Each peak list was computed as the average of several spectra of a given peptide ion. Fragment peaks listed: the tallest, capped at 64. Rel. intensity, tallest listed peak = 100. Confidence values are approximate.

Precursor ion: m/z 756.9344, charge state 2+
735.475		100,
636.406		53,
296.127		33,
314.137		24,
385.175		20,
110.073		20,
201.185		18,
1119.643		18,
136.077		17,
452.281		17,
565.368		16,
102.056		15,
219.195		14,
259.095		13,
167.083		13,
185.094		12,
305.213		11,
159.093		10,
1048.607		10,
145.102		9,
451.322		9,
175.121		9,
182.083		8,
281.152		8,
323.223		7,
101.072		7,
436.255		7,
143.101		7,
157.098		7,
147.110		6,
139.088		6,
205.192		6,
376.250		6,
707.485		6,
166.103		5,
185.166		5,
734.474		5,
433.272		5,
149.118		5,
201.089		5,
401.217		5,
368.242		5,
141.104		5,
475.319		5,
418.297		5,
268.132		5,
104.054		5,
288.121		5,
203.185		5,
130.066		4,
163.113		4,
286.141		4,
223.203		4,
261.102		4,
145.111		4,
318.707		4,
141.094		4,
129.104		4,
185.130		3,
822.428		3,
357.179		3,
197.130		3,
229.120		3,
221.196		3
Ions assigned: 182.083 (y1), 281.152 (y2), 452.281 (b1), 565.368 (b2), 636.406 (b3), 735.475 (b4), 1048.607 (b7), 1119.643 (b8), 707.485 (a4), 288.121 (SEA internal), 296.127 (PSE-H2O internal), 314.137 (PSE internal), 385.175 (PSEA internal), 102.056 (Imm-E), 136.077 (Imm-Y), 305.213 (whole tag)
Proposed peptides:
* (+304.21)-FLAVPSEALVY [99%]
Molecular formula: C66[13C]7H113N14[15N]O19 | Calculated monoisotopic mass: 1511.8542 Da | Intensity explained: 53% | Cleavages seen: 8 of 10 | Order not fixed by the main ion series: P5-E7

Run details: The sample originates from Escherichia coli. Fragmentation = HCD.